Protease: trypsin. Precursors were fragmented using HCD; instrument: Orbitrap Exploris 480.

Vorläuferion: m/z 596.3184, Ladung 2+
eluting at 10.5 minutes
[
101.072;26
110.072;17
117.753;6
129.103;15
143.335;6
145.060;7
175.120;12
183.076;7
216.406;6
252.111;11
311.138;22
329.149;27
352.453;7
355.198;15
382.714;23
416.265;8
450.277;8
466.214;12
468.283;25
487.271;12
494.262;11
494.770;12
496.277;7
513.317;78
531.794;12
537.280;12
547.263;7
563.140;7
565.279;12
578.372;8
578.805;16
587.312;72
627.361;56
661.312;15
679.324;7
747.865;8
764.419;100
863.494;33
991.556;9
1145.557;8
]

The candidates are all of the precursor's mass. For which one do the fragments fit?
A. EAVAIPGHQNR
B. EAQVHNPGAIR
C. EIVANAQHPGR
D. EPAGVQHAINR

Choice B, EAQVHNPGAIR. The matched b and y ions number 4 for A, 13 for B, 2 for C and 2 for D.

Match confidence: secure
Identified fragments: 175.120 y1 +R, 416.265 y4 +GAI, 513.317 y5 +P, 627.361 y6 +N, 764.419 y7 +H, 382.714 y7++, 863.494 y8 +V, 991.556 y9 +Q, 496.277 y9++, 531.794 y10++ +A, 329.149 b3 +EAQ, 565.279 b5 +VH, 679.324 b6 +N, 183.076 b2-H2O, 311.138 b3-H2O, 547.263 b5-H2O, 661.312 b6-H2O, 537.280 a5, 587.312 p-H2O++, 252.111 internal-HN, 101.072 imm. Q, 110.072 imm. H